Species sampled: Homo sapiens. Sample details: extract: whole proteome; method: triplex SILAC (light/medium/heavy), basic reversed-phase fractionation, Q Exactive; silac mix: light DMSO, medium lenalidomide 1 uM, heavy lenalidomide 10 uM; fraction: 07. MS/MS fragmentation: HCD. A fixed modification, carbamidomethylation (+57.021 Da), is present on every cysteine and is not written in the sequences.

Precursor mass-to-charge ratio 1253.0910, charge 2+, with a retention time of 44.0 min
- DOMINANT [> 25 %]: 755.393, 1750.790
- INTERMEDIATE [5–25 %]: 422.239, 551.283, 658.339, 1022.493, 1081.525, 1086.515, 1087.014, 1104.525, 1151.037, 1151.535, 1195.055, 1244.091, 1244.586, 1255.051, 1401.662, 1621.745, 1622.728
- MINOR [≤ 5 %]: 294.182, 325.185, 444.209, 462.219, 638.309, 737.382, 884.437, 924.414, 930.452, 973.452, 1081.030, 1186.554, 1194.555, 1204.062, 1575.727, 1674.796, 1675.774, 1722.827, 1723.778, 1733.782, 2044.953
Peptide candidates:
1. ATGDETGAKVERADGYEPPVQESV | 90%
Formula: C105H165N29O42 | Protein: Small ribosomal subunit protein eS1 (RPS3A, P61247) | Protein's organism: Homo sapiens
Fragment ions: 294.182 = internal PPV; 325.185 = internal PVQ; 422.239 = internal PPVQ; 444.209 = y4-H2O; 462.219 = y4; 551.283 = internal PPVQE; 658.339 = y6; 737.382 = y7-H2O; 755.393 = y7; 884.437 = y8; 930.452 = b10; 1022.493 = b20^2; 1081.030 = y20^2; 1081.525 = y20^2 iso1; 1086.515 = b21^2; 1087.014 = b21^2 iso1; 1104.525 = y10; 1151.037 = b22^2; 1151.535 = b22^2 iso1; 1194.555 = b23^2; 1195.055 = b23^2 iso1; 1244.091 = precursor-H2O^2; 1244.586 = precursor-NH3^2; 1401.662 = b14; 1575.727 = y14; 1621.745 = b16; 1674.796 = y15; 1750.790 = b17